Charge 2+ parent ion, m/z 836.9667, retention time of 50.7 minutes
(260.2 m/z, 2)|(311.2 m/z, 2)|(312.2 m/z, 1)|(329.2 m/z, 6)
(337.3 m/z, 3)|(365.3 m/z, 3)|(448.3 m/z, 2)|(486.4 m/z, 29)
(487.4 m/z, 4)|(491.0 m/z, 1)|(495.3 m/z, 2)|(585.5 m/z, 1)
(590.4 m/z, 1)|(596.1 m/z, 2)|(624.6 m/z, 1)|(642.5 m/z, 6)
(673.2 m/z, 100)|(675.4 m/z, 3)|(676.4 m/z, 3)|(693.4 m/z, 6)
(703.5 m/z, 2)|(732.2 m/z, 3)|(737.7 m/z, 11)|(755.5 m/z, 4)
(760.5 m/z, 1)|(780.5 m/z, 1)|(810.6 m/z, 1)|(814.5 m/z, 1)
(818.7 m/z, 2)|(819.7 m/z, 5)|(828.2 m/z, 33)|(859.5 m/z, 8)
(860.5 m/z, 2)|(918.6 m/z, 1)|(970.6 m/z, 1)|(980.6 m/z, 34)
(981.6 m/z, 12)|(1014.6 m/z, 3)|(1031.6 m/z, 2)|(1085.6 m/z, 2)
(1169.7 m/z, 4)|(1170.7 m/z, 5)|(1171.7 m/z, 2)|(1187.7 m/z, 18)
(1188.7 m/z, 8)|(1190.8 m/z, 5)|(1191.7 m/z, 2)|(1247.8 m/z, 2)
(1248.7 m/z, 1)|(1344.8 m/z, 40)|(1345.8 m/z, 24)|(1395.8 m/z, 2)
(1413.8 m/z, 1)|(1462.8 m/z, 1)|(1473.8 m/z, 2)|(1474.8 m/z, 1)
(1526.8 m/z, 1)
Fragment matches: 311.2 is b(3)-H2O; 329.2 is b(3); 486.4 is y(4); 487.4 is y(4) isotope; 585.5 is y(5); 596.1 is y(11)++; 642.5 is y(6); 673.2 is y(13)++; 675.4 is b(7)-H2O; 676.4 is b(7)-NH3; 693.4 is b(7); 737.7 is y(14)++; 755.5 is y(7); 828.2 is parent-H2O++; 918.6 is b(9); 980.6 is y(9); 981.6 is y(9) isotope; 1014.6 is b(10)-NH3; 1031.6 is b(10); 1169.7 is b(12)-H2O; 1170.7 is b(12)-NH3; 1171.7 is b(12)-NH3 isotope; 1187.7 is b(12); 1188.7 is b(12) isotope; 1190.8 is y(11); 1191.7 is y(11) isotope; 1344.8 is y(13); 1345.8 is y(13) isotope; 1395.8 is b(14)-H2O; 1413.8 is b(14)
Likeliest peptide: QAEPGPLPQLGVPELK (confidence 0.99)
Modifications: none
Chemical formula: C76H125N19O23
Error: -0.4 ppm
Share of listed intensity explained: 87%
Cleavages seen: 9 of 15
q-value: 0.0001
Protein's organism: Chlamydomonas reinhardtii

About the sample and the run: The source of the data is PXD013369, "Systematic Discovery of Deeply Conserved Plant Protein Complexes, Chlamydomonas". Source species: Chlamydomonas reinhardtii. Conditions of this sample: run type: fraction series; material: whole cells; fraction: 50. Proteins were cut into peptides with trypsin. Fragmentation was done with CID. Fragment masses are of low resolution, good to about 0.5 m/z.